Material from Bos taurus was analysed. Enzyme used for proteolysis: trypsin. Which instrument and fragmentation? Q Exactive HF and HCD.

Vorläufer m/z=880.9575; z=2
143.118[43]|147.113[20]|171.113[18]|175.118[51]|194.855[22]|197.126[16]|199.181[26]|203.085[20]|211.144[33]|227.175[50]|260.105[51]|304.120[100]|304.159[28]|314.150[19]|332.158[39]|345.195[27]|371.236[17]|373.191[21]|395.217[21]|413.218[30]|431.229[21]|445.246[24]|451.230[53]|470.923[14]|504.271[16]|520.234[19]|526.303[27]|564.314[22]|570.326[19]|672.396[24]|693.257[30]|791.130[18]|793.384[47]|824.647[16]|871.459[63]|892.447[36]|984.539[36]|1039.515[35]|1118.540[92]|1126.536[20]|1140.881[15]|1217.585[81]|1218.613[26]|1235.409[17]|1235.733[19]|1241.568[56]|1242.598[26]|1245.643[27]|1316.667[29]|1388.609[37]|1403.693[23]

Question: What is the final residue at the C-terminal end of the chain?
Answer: The residue is arginine (R).

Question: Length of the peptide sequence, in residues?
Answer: Length: 16 residues.

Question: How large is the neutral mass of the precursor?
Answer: Taking the proton mass 1.00728 off the m/z and then multiplying by 2 gives 1759.900 Da.

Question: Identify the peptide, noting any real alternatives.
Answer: LPFSVVSEDDLAALER
Match confidence: 99%

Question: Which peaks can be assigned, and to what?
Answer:
  175.118 y1
  211.144 b2
  304.159 y2
  314.150 int(PFS-18)
  332.158 int(PFS)
  431.229 int(PFSV)
  445.246 b4
  526.303 b5-18
  672.396 y6
  1118.540 y10
  1217.585 y11
  1316.667 y12
  1403.693 y13

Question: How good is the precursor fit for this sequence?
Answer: Referenced to the computed m/z of 880.9569, the error is +0.7 ppm.

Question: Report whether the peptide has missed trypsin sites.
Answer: No.

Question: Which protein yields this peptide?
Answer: D-2-hydroxyglutarate dehydrogenase, mitochondrial (D2HGDH, Q1JPD3), residues 80 to 95.

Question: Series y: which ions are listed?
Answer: y1, y2, y6, y10, y11, y12 and y13.